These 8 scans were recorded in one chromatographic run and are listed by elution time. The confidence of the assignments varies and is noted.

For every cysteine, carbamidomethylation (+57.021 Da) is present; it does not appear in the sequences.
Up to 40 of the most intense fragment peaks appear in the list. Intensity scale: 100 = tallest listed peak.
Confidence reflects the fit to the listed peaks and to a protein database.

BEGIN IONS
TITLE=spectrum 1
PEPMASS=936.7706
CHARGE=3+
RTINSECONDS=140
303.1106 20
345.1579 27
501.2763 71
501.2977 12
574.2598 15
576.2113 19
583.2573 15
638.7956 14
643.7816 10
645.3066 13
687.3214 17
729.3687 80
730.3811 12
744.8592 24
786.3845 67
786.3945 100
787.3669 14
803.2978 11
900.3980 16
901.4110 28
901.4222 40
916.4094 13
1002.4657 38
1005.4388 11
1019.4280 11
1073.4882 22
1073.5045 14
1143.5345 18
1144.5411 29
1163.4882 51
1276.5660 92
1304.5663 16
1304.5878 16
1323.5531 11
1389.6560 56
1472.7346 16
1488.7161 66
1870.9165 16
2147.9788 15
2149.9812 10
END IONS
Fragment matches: y_4 501.2763, y_6 +PM 729.3687, y_7 +G 786.3945, y_8 +D 901.4222, y_9 +T 1002.4657, y_10 +A 1073.5045, y_11 +A 1144.5411, y_12 +C 1304.5663, y_20 2147.9788, y_12-H2O(2+) 643.7816, internal-CAA 303.1106
Match: NM[Oxidation]VTGAAQM[Oxidation]DGAILVCAATDGPMPQTR (0.90)
Error: +6.7 ppm; Share of listed intensity explained: 38%; Taxon: Chryseobacterium nematophagum; Residues whose order the peaks leave open: N1-A7, Q8-V15, P22-M23, P24-R27

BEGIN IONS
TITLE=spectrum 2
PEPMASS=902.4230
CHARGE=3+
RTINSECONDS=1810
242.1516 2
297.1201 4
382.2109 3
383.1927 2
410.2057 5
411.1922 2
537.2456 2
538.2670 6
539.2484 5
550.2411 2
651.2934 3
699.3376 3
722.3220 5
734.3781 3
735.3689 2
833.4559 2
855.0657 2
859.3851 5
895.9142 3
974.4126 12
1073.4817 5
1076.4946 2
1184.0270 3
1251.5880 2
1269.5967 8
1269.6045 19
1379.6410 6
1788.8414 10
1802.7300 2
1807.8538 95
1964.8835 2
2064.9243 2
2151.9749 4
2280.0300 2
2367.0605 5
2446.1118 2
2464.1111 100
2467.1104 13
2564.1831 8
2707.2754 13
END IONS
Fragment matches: y_10(2+) 550.2411, y_19 2064.9243, y_20 +S 2151.9749, y_20(2+) 1076.4946, y_22 +GA 2280.0300, y_23 +S 2367.0605, y_23(2+) 1184.0270, y_24 +P 2464.1111, y_25(3+) +V 855.0657, b_3 +AAV 242.1516, b_25(2+) 1251.5880, y_24-H2O 2446.1118
Match: AAVPSGASTGEHEAVELRDGGSEYMGK (0.90)
Error: +2.7 ppm; Share of listed intensity explained: 34%; Taxon: Chryseobacterium nematophagum; Residues whose order the peaks leave open: G6-A7, T9-L17, R18-M25, G26-K27

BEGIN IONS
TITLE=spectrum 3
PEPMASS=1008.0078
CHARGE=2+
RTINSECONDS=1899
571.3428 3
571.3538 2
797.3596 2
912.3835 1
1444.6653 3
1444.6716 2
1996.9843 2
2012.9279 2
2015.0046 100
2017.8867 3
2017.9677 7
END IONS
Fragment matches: y_7 797.3596, y_8 +D 912.3835, y_13 1444.6653, b_5 571.3428, precursor 2015.0046
Match: SLEKLPAQHVDTGMGFER (0.60)

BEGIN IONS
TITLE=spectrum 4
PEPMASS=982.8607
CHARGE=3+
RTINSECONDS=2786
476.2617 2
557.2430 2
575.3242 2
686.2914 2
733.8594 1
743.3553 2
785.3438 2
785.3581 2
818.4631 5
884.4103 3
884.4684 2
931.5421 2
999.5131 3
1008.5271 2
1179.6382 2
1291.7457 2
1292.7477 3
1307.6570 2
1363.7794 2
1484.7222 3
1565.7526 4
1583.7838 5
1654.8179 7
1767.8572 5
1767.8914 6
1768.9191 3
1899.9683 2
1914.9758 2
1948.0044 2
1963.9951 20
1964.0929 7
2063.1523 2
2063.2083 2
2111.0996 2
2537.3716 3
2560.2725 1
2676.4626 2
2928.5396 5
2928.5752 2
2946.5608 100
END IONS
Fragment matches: y_7 818.4631, y_8 +L 931.5421, y_11 +LFT 1292.7477, y_12 +A 1363.7794, y_18 2063.1523, y_22 2537.3716, b_5 557.2430, b_6 +E 686.2914, b_7 +V 785.3581, b_8 +V 884.4103, b_13 1484.7222, b_14 +V 1583.7838, b_15 +A 1654.8179, b_16 +L 1767.8914, b_16(2+) 884.4684, b_17 +F 1914.9758, b_18(2+) +T 1008.5271, b_13-H2O(2+) 733.8594, b_14-H2O 1565.7526, b_18-H2O(2+) 999.5131, b_19-H2O 2111.0996, precursor 2946.5608
Match: SGQHFEVVKNQTEVALFTLTAEEIKK (0.90)
Error: +3.5 ppm; Share of listed intensity explained: 72%; Taxon: Chryseobacterium nematophagum; Residues whose order the peaks leave open: S1-H4, K9-E13, T20-K26

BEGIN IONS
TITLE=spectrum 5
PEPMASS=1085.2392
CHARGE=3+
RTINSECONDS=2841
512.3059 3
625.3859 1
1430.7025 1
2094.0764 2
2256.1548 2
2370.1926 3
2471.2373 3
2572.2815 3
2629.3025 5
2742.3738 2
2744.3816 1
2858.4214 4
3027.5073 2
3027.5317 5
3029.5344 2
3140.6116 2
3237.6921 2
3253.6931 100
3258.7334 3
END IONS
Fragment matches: y_21 2256.1548, y_23 +TN 2471.2373, y_24 +T 2572.2815, y_25 +G 2629.3025, y_26 +L 2742.3738, y_29 +GID 3027.5317, y_30 +I 3140.6116, b_5 512.3059, b_6 +L 625.3859, b_23 2370.1926, precursor 3253.6931
Match: IIGIDLGTTNSCVAVMEGKDPVVIPNAEGKR (0.90)
Error: +3.4 ppm; Share of listed intensity explained: 87%; Taxon: Chryseobacterium nematophagum; Residues whose order the peaks leave open: G3-D5, T9-N10, S11-V23, I24-R31

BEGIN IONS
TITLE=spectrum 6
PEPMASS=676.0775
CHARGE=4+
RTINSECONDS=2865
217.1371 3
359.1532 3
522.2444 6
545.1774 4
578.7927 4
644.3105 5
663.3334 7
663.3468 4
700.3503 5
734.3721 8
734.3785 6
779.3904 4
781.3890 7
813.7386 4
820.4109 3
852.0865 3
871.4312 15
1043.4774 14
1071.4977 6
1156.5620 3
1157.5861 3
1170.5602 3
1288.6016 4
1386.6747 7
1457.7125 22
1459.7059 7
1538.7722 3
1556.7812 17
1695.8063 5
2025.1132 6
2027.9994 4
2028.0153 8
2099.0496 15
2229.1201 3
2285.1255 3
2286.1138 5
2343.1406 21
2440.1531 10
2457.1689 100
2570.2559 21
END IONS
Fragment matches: y_5 663.3334, y_6 +A 734.3721, y_7 +H 871.4312, y_9 +GD 1043.4774, y_9(2+) 522.2444, y_10 +I 1156.5620, y_10(2+) 578.7927, y_11(2+) +M 644.3105, y_12 +V 1386.6747, y_13 +A 1457.7125, y_14 +V 1556.7812, y_18 2028.0153, y_19 +A 2099.0496, y_19(3+) 700.3503, y_21 +GE 2285.1255, y_22(3+) +G 781.3890, y_23 +D 2457.1689, y_24 +I 2570.2559, y_14-H2O 1538.7722, y_23-NH3 2440.1531, a_2 217.1371, y_21 isotope 2286.1138
Match: MIDGGEADDKIVAVMIGDHAFGHFR (0.99)
Error: +0.8 ppm; Share of listed intensity explained: 76%; Residues whose order the peaks leave open: G5-E6, D8-I11, G17-D18, F21-R25

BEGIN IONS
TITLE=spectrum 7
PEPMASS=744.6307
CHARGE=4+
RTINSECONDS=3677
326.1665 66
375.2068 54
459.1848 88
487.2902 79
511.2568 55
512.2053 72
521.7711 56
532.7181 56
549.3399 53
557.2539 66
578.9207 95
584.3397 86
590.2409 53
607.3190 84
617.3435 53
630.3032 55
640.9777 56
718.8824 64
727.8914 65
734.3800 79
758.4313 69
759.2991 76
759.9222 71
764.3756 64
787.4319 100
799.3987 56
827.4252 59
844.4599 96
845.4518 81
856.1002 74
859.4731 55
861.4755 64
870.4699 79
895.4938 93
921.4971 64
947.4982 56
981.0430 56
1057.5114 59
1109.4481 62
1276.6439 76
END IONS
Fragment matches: y_7 787.4319, y_8 +G 844.4599, y_12 1276.6439, y_16(2+) 859.4731, b_4 375.2068, y_8-NH3 827.4252, y_10-NH3 1057.5114, y_12-NH3(2+) 630.3032, y_18-H2O(2+) 921.4971
Match: GFVANNVDEAVAAAEKLTTETGAQGWVVK (0.60)

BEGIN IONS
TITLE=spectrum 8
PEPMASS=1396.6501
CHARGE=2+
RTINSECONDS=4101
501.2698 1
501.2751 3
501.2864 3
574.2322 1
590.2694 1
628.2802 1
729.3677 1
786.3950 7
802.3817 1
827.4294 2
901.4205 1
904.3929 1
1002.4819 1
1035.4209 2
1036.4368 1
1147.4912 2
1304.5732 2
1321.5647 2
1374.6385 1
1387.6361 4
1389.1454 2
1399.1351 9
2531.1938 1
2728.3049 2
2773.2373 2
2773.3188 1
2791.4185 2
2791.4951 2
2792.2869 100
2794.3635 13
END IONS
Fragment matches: y_4 501.2751, y_6 +PM 729.3677, y_7 +G 786.3950, y_8 +D 901.4205, y_9 +T 1002.4819, y_12 +CAA 1304.5732, y_25 2531.1938, b_6 590.2694, b_10 1035.4209, precursor-H2O(2+) 1387.6361, precursor 2792.2869
Match: NM[Oxidation]VTGAAQMDGAILVCAATDGPMPQTR (0.65); NMVTGAAQM[Oxidation]DGAILVCAATDGPMPQTR (0.25)
Localization is not certain.
Taxon: Chryseobacterium nematophagum

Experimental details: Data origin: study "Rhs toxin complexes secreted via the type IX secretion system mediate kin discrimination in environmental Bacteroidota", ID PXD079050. The biological source of the sample is Chryseobacterium nematophagum. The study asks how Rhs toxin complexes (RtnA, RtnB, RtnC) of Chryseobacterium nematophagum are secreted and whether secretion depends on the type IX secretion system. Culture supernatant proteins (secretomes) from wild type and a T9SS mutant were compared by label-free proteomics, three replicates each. Overnight culture supernatants were filtered and proteins precipitated with TCA, then digested with trypsin by FASP. Peptides were run by nanoLC on a C18 Aurora column coupled to a timsTOF HT in DDA-PASEF mode. Experimental condition: material: culture supernatant (secreted proteins); genotype: wild type; time: overnight culture; extract: TCA precipitation. Enzyme: trypsin. These spectra were measured on timsTOF HT.